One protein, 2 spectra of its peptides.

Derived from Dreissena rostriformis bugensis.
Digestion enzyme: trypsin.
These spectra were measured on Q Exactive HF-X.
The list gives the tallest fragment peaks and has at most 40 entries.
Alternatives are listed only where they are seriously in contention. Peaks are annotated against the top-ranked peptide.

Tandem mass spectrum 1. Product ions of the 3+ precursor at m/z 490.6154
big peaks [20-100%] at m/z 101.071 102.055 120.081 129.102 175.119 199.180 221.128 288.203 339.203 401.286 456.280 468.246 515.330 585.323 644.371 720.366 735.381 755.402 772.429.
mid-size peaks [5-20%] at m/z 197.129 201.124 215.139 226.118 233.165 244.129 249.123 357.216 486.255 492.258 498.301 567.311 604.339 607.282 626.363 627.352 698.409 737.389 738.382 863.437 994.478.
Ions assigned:
* 175.119 = y1
* 288.203 = y2
* 401.286 = y3
* 515.330 = y4
* 644.371 = y5
* 772.429 = y6
* 244.129 = b2
* 357.216 = b3
* 456.280 = b4
* 585.323 = b5
* 698.409 = b6
* 498.301 = y4-17
* 626.363 = y5-18
* 755.402 = y6-17
* 226.118 = b2-18
* 339.203 = b3-18
* 567.311 = b5-18
* 101.071 = immonium Q
* 102.055 = immonium E
What it could be:
1) DKLVELQENLIR (confidence 0.99)

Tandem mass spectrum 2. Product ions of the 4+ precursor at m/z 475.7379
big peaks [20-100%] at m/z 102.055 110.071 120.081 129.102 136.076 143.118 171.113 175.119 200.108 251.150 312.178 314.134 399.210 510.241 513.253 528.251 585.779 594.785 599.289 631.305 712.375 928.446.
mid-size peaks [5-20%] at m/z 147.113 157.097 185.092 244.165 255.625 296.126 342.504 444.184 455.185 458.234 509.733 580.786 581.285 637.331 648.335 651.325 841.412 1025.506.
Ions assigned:
* 175.119 = y1
* 312.178 = y2
* 399.210 = y3
* 200.108 = y3^2
* 528.251 = y4
* 599.289 = y5
* 712.375 = y6
* 841.412 = y7
* 928.446 = y8
* 1025.506 = y9
* 513.253 = y9^2
* 342.504 = y9^3
* 171.113 = b2
* 637.331 = b6
* 594.785 = b11^2
* 651.325 = b12^2
* 458.234 = b13^3
* 510.241 = y4-18
* 255.625 = y4-18^2
* 581.285 = y5-18
* 585.779 = b11-18^2
* 143.118 = a2
* 157.097 = internal-PS-28
* 185.092 = internal-PS
* 251.150 = internal-LH
* 296.126 = internal-PSE-18
* 314.134 = internal-PSE
* 455.185 = internal-HSET
* 102.055 = immonium E
* 110.071 = immonium H
What it could be:
1) GLLHSETHPSEIAESHR (confidence 0.99)

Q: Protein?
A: Histidine ammonia-lyase (DPMN_004066, A0A9D4RT81, Dreissena polymorpha).

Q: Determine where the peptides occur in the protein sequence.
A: DKLVELQENLIR (180-191), GLLHSETHPSEIAESHR (369-385).

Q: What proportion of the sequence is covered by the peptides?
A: The peptides cover 29 of the 659 residues, i.e. 4%.